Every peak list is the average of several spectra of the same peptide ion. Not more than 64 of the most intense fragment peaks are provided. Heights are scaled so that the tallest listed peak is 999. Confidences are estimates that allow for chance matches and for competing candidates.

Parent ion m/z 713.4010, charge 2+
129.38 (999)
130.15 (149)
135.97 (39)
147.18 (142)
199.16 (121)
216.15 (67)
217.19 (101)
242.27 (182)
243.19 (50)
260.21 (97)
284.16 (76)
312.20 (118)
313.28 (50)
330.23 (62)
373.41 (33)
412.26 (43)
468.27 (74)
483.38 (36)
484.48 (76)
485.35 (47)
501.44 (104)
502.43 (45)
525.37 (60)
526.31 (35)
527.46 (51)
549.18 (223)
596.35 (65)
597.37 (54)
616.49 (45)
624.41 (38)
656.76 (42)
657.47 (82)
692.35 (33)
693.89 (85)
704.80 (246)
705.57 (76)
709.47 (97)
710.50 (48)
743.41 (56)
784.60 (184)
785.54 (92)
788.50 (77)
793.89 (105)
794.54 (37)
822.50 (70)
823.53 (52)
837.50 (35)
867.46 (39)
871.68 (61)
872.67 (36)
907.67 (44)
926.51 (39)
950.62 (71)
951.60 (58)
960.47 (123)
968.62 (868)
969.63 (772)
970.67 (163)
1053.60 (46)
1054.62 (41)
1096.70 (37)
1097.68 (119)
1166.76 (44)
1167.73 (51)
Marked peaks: 968.62 [y9]; 704.80 [p-H2O++]; 549.18 [y10++]; 784.60 [y7]; 242.27 [y2-H2O]; 147.18 [y1]; 199.16 [b2-H2O]; 312.20 [b3-H2O]; 501.44 [y4]; 217.19 [b2]; 260.21 [y2]; 785.54 [y7 isotope]; 484.48 [y4-NH3]; 950.62 [y9-H2O]; 330.23 [b3]; 871.68 [y8]; 1053.60 [b10]; 502.43 [y4 isotope]; 616.49 [y5]; 907.67 [b9-H2O]; 1166.76 [b11]; 624.41 [b6-H2O]; 1096.70 [y10]; 872.67 [y8 isotope]; 483.38 [y4-H2O]; 373.41 [y3]
Candidates:
* ESLKPSPADQLIK: 99%

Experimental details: The sample was taken from Zea mays. Frag. method: HCD. Fragment m/z values are accurate only to about 0.5.